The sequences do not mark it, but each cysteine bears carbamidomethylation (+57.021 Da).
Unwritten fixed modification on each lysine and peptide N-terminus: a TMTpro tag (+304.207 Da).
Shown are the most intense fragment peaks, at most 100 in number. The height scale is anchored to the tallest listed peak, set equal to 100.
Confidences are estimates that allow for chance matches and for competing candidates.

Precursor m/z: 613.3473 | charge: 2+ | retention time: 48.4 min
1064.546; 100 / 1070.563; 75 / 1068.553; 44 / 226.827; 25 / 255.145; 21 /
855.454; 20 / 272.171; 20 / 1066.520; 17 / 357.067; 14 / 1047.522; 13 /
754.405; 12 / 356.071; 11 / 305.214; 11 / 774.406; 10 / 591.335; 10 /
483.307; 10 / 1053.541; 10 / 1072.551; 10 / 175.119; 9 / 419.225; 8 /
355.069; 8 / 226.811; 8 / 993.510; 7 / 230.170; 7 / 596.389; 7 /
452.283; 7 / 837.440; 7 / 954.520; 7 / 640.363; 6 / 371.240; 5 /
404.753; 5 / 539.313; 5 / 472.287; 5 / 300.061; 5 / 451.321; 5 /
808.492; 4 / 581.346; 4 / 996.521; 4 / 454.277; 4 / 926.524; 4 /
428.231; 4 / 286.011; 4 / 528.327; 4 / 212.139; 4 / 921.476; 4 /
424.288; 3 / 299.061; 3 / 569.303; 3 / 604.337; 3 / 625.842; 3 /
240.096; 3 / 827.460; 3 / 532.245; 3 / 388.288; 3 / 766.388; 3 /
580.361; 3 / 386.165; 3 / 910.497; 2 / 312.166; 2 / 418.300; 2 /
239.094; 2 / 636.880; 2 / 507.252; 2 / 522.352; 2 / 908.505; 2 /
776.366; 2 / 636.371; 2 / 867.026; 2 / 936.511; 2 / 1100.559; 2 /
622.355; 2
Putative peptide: FSTNTVPR, probability 99%
Theoretical neutral mass: 1224.6787 Da
Bond coverage: 7 of 7
Precursor neutral mass: 1224.680 Da
Stretches of unproven order: none
Labelled peaks: y1 175.119 | y2-NH3 255.145 | y2 272.171 | cleaved tag 305.214 | y3 371.240 | a1 424.288 | b1 452.283 | y4-H2O 454.277 | y4 472.287 | b2 539.313 | y5-NH3 569.303 | prec-H2O++ 604.337 | b3-H2O 622.355 | b3 640.363 | b4 754.405 | y7 774.406 | a5 827.460 | b5-H2O 837.440 | b5 855.454 | a6 926.524 | b6-H2O 936.511 | b6 954.520

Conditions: The protease used was trypsin. Recorded on Orbitrap Fusion Lumos.